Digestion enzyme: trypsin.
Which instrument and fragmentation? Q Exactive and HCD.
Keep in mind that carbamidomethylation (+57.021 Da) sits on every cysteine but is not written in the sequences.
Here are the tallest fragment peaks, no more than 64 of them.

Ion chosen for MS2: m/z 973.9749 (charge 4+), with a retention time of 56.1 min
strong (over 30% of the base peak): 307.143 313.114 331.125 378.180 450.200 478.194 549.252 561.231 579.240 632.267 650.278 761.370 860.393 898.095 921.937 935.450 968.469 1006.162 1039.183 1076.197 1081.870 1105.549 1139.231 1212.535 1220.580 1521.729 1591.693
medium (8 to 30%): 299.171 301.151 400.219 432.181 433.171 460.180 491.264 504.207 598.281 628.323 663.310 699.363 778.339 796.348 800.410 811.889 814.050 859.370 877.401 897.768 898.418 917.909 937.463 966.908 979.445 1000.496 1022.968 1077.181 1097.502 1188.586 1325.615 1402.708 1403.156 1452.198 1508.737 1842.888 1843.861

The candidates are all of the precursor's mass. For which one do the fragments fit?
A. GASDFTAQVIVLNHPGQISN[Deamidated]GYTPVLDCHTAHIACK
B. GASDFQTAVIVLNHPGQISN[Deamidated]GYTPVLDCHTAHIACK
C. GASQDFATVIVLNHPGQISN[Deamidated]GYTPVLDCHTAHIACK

Answer: A
Looking at matched b and y ions, we get 35 for A, 33 for B and 30 for C.

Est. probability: 98%
Marked peaks: 307.143 y2, 378.180 y3, 491.264 y4, 628.323 y5, 699.363 y6, 800.410 y7, 937.463 y8, 1097.502 y9, 549.252 y9++, 1212.535 y10, 1325.615 y11, 663.310 y11++, 1521.729 y13, 761.370 y13++, 811.889 y14++, 921.937 y16++, 979.445 y17++, 1022.968 y18++, 1220.580 y22++, 814.050 y22+++, 935.450 y25+++, 1452.198 y26++, 968.469 y26+++, 1508.737 y27++, 1006.162 y27+++, 1039.183 y28+++, 1081.870 y29+++, 1105.549 y30+++, 1139.231 y31+++, 331.125 b4, 478.194 b5, 579.240 b6, 650.278 b7, 778.339 b8, 877.401 b9, 313.114 b4-H2O, 460.180 b5-H2O, 561.231 b6-H2O, 632.267 b7-H2O, 450.200 a5, 299.171 internal-AQV, 301.151 internal-TAQ, 400.219 internal-TAQV, 598.281 internal-PGQISN[Deamidated]